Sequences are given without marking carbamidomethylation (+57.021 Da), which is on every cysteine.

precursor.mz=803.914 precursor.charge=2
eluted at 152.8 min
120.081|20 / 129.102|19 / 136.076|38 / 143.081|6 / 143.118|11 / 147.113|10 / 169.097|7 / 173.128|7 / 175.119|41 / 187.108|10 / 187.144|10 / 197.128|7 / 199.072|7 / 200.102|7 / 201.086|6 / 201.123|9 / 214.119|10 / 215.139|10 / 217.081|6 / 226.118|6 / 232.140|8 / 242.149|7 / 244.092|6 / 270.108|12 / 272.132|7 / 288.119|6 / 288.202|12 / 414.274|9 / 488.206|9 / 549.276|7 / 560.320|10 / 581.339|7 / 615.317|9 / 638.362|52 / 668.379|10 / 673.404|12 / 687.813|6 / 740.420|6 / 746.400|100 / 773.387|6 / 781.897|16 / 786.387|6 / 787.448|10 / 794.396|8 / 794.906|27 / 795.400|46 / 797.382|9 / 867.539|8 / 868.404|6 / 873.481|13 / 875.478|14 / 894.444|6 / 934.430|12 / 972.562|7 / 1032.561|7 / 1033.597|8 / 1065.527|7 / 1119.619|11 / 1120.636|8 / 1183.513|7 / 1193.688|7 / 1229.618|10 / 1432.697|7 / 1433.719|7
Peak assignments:
175.119	y1
560.320	y5
673.404	y6
873.481	y8
972.562	y9
1119.619	y10
638.362	y11²⁺
746.400	y13²⁺
217.081	b2
488.206	b4
934.430	b8
1432.697	b13
272.132	y2-NH3
199.072	b2-H2O
794.906	precursor-H2O²⁺
795.400	precursor-NH3²⁺
173.128	int. TV-CO
201.086	int. AE
201.123	int. TV
214.119	int. VN
120.081	imm F
Leading candidate: DTDRFVAELATVNR
ID confidence: 99%
Modified residues: none
Explained intensity: 51%
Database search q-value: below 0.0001

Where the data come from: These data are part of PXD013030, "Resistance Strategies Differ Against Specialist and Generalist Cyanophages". Recorded for this sample: organism: Synechococcus; treatment: cyanophage infection. Protein digestion was performed with trypsin. Setup: Q Exactive, HCD.